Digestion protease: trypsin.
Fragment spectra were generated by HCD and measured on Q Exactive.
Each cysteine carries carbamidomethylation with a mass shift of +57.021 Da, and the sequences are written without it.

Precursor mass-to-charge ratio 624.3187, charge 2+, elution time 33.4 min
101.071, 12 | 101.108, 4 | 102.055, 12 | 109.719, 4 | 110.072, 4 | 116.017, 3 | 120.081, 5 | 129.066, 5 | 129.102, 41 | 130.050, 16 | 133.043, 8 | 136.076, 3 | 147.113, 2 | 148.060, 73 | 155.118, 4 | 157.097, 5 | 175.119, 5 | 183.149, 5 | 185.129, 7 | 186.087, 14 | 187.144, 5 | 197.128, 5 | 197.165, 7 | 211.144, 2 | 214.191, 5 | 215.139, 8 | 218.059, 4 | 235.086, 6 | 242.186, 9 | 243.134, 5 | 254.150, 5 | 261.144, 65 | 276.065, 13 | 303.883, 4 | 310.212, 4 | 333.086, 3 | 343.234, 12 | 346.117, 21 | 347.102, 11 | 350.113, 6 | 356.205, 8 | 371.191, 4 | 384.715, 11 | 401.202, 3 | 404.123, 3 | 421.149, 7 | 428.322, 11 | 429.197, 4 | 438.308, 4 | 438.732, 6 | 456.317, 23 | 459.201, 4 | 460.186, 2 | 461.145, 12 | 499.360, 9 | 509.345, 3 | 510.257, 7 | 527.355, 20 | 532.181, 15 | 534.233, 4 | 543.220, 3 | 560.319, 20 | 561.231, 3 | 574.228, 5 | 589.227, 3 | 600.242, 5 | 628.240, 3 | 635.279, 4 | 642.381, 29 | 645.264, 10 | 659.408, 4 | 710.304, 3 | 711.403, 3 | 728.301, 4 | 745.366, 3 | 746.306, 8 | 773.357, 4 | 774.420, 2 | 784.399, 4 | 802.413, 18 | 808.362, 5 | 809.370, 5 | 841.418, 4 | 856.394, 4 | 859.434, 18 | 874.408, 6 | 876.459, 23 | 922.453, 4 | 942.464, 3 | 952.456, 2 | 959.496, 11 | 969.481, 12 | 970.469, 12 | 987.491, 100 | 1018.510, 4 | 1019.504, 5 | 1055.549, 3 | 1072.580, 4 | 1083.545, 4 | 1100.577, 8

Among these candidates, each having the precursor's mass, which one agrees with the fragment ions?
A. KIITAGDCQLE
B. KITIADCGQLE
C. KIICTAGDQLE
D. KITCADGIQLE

The answer is B.

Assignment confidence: 99%
Peak labels: b9 = 987.491 | y1 = 148.060 | y2 = 261.144 | b6 = 642.381 | b4 = 456.317 | int(CGQ) = 346.117 | b5 = 527.355 | b7 = 802.413 | b8 = 859.434 | y1-H2O = 130.050 | int(GQ) = 186.087 | int(DC) = 276.065 | b3 = 343.234 | int(DCGQ) = 461.145 | b9-H2O = 969.481 | Imm-E = 102.055 | b9-NH3 = 970.469 | Imm-Q = 101.071 | a4 = 428.322 | a9 = 959.496 | int(ADC) = 347.102 | b2 = 242.186 | a5 = 499.360 | int(IT) = 215.139 | Imm-C(cam) = 133.043 | b10 = 1100.577 | int(IA) = 185.129 | y2-H2O = 243.134 | a2 = 214.191 | int(IT-CO) = 187.144 | int(IT-H2O) = 197.128 | b4-H2O = 438.308 | b7-H2O = 784.399 | a10 = 1072.580 | y4-NH3 = 429.197 | int(CGQL) = 459.201 | b8-H2O = 841.418 | a1 = 101.108 | y3-H2O = 371.191 | int(CG) = 218.059 | b10-NH3 = 1083.545 | int(ADCG) = 404.123 | b5-H2O = 509.345 | int(TIAD) = 401.202 | y5-NH3 = 589.227 | int(DCG) = 333.086 | a7 = 774.420 | int(IADC) = 460.186